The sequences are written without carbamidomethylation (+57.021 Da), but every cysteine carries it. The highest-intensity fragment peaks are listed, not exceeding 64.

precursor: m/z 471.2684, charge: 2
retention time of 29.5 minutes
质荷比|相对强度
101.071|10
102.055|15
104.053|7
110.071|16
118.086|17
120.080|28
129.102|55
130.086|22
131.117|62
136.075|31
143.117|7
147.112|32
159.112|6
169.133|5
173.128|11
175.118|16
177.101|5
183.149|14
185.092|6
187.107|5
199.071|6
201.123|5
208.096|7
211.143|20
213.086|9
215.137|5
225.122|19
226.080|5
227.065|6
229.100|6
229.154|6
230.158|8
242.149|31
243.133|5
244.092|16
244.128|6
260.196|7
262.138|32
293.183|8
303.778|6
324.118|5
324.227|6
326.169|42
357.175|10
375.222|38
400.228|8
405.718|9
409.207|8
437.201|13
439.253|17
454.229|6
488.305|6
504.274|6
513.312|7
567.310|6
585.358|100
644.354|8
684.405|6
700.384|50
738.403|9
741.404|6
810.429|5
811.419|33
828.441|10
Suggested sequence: LQDPIIDK
Certainty: near certain, 99%
Modifications: none | Formula: C42H72N10O14 | Theoretical neutral mass: 940.5229 Da | Matched intensity: 63% | Bond coverage: 7 of 7 | Observed mass: 940.522 Da | Peptide ends: one end was not made by the enzyme
Interpreted peaks: 101.071: imm Q, 129.102: y1-H2O, 130.086: y1-NH3, 147.112: y1, 183.149: int(PI-CO), 185.092: int(DP-CO), 211.143: int(PI), 213.086: int(DP), 225.122: b2-NH3, 242.149: b2, 244.092: int(QD), 244.128: y2-H2O, 262.138: y2, 293.183: y5(2+), 324.227: int(PII), 326.169: int(DPI), 357.175: b3, 375.222: y3, 405.718: y7-H2O(2+), 437.201: b4-NH3, 439.253: int(DPII), 454.229: b4, 488.305: y4, 567.310: b5, 585.358: y5, 700.384: y6, 810.429: y7-H2O, 811.419: y7-NH3, 828.441: y7

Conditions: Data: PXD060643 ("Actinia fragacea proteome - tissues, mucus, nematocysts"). Source species: Actinia fragacea. The sample: extract: SDT buffer protein extract, trypsin digest. Cleavage enzyme: trypsin. Acquisition details: instrument Q Exactive HF, fragmentation HCD.